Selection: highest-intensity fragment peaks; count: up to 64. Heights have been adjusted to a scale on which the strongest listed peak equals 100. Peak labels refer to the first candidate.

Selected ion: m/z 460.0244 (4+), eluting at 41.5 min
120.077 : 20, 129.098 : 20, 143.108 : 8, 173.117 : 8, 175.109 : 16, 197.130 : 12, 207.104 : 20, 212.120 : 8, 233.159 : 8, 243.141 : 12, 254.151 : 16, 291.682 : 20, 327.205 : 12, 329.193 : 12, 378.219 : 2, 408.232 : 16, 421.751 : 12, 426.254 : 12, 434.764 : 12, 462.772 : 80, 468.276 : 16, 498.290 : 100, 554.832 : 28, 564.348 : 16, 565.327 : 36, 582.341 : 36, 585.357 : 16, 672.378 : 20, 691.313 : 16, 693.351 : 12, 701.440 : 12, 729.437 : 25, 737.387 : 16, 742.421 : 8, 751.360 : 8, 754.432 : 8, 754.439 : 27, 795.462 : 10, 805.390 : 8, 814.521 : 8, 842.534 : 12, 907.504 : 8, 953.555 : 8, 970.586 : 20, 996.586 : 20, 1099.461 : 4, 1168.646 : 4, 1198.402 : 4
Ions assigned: 582.341 is y5 | 754.432 is y7 | 462.772 is y9++ | 498.290 is y10++ | 554.832 is y11++ | 291.682 is b6++ | 729.437 is b7 | 970.586 is b10 | 468.276 is y4-NH3 | 907.504 is y9-NH3 | 564.348 is b6-H2O | 565.327 is b6-NH3 | 953.555 is b10-NH3 | 197.130 is int(PV) | 408.232 is int(PPGR)
Call: AKPVVSFIAGITAPPGRR
How sure: 45%
Also possible: AKPVVSFIAGLTAPPGRR, probability 45%
Leucine and isoleucine cannot be told apart here.
Measured neutral mass: 1836.068 Da

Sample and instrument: The proteins underwent trypsin digestion.